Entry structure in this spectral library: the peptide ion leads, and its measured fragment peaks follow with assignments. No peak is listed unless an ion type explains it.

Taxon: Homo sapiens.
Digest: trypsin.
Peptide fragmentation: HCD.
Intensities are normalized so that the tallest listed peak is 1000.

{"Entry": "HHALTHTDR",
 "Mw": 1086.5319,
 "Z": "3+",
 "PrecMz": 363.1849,
 "mass_to_charge": [86.097, 110.071, 138.066, 175.119, 181.109, 209.103, 239.114, 247.130, 255.624, 264.629, 275.125, 290.146, 306.148, 315.154, 317.498, 328.153, 346.162, 357.181, 391.193, 459.247, 466.738, 475.743, 528.252, 542.283, 629.299, 742.385, 813.421],
 "rel": [62, 1000, 35, 178, 35, 100, 52, 29, 40, 73, 118, 31, 26, 50, 51, 58, 46, 65, 148, 28, 36, 52, 57, 32, 58, 46, 27],
 "assignment": ["imm(L/I)", "imm(H)", "b2^2+", "y1", "int(HA-28)", "int(HA)", "int(TH)", "a2", "y4-18^2+", "y4^2+", "b2", "y2", "y5-18^2+", "y5^2+", "y8^3+", "b3-18", "b3", "p-18^3+", "y3", "b4", "y8-18^2+", "y8^2+", "y4", "b5-18", "y5", "y6", "y7"]}
Reliability: 99%

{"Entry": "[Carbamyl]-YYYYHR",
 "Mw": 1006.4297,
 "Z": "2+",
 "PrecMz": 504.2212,
 "mass_to_charge": [110.071, 136.075, 175.118, 179.081, 207.076, 299.138, 312.176, 319.655, 327.133, 370.138, 401.186, 475.240, 495.708, 638.303, 801.366],
 "rel": [67, 1000, 143, 338, 174, 179, 56, 37, 60, 56, 67, 216, 36, 445, 275],
 "assignment": ["imm(H)", "imm(Y)", "y1", "a1", "b1", "int(YY-28)", "y2", "y4^2+", "int(YY)", "b2", "y5^2+", "y3", "p-17^2+", "y4", "y5"]}
Reliability: 98%

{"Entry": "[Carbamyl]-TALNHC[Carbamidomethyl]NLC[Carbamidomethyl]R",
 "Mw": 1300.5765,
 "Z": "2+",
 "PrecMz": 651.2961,
 "mass_to_charge": [198.087, 216.097, 329.181, 335.149, 430.186, 448.234, 478.695, 487.207, 535.236, 543.749, 562.276, 570.755, 579.267, 642.780, 722.305, 859.364, 956.379, 973.406, 1086.490],
 "rel": [676, 236, 174, 160, 423, 112, 155, 421, 270, 474, 294, 136, 551, 905, 830, 808, 135, 1000, 178],
 "assignment": ["b2-18", "b2", "b3", "y2", "y6^2+", "y3", "y7-17^2+", "y7^2+", "y8-17^2+", "y8^2+", "y4", "y9-17^2+", "y9^2+", "p-17^2+", "y5", "y6", "y7-17", "y7", "y8"]}
Reliability: 99%

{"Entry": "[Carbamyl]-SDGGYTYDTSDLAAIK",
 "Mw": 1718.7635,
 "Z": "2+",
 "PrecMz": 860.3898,
 "mass_to_charge": [129.102, 130.086, 136.075, 147.112, 185.127, 201.123, 228.060, 229.117, 230.076, 246.071, 260.196, 265.117, 303.093, 331.233, 360.114, 402.270, 495.183, 523.176, 606.213, 624.223, 717.412, 818.458, 933.486, 1096.548, 1179.579, 1197.595, 1360.660],
 "rel": [108, 151, 606, 255, 84, 176, 190, 105, 114, 92, 149, 144, 473, 233, 1000, 167, 82, 164, 186, 160, 126, 203, 678, 720, 80, 827, 147],
 "assignment": ["y1-18", "y1-17", "imm(Y)", "y1", "int(LA)", "int(DL-28)", "b2-18", "int(DL)", "int(DGG)", "b2", "y2", "int(YT)", "b3", "y3", "b4", "y4", "a5", "b5", "b6-18", "b6", "y7", "y8", "y9", "y10", "y11-18", "y11", "y12"]}
Reliability: 99%